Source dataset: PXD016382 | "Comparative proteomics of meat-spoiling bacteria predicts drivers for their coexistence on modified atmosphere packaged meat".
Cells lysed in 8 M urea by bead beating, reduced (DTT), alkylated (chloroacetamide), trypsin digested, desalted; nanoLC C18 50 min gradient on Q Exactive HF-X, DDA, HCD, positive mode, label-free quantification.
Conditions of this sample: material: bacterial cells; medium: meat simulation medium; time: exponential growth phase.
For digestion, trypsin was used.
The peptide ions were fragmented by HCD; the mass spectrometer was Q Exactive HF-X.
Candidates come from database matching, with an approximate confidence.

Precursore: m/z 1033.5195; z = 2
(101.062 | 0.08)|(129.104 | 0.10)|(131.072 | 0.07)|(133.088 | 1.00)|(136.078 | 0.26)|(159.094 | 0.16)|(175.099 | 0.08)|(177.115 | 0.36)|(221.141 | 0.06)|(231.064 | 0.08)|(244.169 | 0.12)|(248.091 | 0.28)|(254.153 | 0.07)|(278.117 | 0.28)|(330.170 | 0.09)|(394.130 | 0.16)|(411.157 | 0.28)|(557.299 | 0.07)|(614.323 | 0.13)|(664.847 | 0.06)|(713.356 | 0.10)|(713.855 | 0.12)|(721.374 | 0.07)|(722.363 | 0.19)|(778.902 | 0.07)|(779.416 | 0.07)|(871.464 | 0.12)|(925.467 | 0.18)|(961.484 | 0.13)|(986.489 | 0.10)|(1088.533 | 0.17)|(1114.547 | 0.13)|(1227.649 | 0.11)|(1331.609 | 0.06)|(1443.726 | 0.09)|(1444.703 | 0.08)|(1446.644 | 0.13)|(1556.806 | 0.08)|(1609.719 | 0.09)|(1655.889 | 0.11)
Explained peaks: 248.091: y2, 411.157: y3, 557.299: b5, 871.464: b8, 986.489: b9, 1114.547: b10, 1227.649: b11, 614.323: b11^2, 664.847: b12^2, 1443.726: b13, 722.363: b13^2, 1556.806: b14, 778.902: b14^2, 1655.889: b15, 231.064: y2-17, 394.130: y3-17, 713.356: b13-18^2, 713.855: b13-17^2, 330.170: internal LES, 136.078: imm. Y
Top candidate: KADLESNIDQLTDLVYND (almost certain)
Mods: none
Theoretical neutral mass: 2064.9851 Da
Precursor error: +19.0 ppm
Matched intensity: 44%
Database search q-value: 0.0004
Source protein: Aldehyde-alcohol dehydrogenase (adhE, A0AB35G039)
Location: 860-877
Precursor neutral mass: 2065.024 Da
Stretches of unproven order: K1-E5, S6-I8, N17-D18